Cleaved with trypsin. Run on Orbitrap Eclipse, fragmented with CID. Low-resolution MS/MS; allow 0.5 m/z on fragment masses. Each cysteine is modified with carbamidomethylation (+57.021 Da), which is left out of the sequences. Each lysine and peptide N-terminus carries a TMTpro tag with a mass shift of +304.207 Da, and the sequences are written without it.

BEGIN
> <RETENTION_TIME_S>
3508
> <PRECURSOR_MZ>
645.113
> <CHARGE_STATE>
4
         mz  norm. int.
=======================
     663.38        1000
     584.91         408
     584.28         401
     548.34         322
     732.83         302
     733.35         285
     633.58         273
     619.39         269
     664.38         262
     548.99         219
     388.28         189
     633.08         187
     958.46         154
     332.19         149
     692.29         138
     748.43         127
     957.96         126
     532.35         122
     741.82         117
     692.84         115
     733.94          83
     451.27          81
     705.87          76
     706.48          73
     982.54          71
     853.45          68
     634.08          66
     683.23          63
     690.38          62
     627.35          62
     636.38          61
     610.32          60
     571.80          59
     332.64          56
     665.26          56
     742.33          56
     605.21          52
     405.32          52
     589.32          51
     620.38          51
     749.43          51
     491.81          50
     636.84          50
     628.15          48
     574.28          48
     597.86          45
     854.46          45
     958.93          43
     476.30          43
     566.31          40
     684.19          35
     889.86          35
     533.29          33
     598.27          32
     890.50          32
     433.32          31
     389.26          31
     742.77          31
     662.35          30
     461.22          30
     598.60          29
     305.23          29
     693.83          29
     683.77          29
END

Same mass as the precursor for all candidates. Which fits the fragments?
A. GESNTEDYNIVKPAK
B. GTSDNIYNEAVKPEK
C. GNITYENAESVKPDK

GNITYENAESVKPDK, choice C.

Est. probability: 0.99
Identified fragments: 663.38 = y3, 584.28 = b8 2+, 664.38 = y3 M+1, 548.99 = b7 2+, 958.46 = b12 2+, 332.19 = y3 2+, 692.29 = b10 2+, 741.82 = b11 2+ or y8 2+, 451.27 = y1, 705.87 = y7 2+, 982.54 = b6, 853.45 = b5, 690.38 = b4, 589.32 = b3, 854.46 = b5 M+1, 476.30 = b2, 566.31 = y2